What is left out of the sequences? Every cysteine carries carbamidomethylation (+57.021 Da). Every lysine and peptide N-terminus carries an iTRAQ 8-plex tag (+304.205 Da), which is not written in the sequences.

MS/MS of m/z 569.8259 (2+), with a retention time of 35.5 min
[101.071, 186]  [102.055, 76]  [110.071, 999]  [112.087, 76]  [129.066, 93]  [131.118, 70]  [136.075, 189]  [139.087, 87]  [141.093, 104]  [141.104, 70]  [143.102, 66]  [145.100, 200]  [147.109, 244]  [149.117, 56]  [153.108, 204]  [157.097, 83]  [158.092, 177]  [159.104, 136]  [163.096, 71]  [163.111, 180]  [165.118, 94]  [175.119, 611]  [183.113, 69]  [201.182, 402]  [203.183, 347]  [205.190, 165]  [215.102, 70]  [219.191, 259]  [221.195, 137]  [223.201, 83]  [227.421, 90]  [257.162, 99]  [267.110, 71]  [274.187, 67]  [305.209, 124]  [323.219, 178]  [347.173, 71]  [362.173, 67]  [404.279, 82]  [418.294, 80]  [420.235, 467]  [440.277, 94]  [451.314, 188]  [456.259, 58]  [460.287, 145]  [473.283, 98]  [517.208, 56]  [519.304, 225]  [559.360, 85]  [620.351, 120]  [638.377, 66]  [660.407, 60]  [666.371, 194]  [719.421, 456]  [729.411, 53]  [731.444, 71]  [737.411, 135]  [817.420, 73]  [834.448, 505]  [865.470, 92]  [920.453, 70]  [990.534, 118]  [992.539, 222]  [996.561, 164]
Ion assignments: y1 (175.119), y2 (274.187), y4 (473.283), y5 (620.351), y6 (719.421), b1 (420.235), b2 (519.304), b3 (666.371), b4 (737.411), b5 (865.470), y1-NH3 (158.092), y2-NH3 (257.162), y4-NH3 (456.259), a3 (638.377), internal FAQ (347.173), Q immonium (101.071), R-NH3 immonium (112.087)
Likeliest peptide: DVFAQVR [99%]
Error: -6.7 ppm
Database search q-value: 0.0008
Observed mass: 1137.637 Da
Order taken from the database: none

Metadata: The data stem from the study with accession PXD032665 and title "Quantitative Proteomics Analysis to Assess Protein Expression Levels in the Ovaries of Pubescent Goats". This sample is of Capra hircus origin. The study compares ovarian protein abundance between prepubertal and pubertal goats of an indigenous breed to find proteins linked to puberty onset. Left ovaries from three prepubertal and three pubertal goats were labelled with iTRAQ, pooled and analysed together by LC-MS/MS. Conditions of this sample: strain: Anhui white goat; material: ovary; itraq mix: prepubertal and pubertal ovaries. Digestion protease: trypsin. The experiment used Q Exactive HF as its mass spectrometer.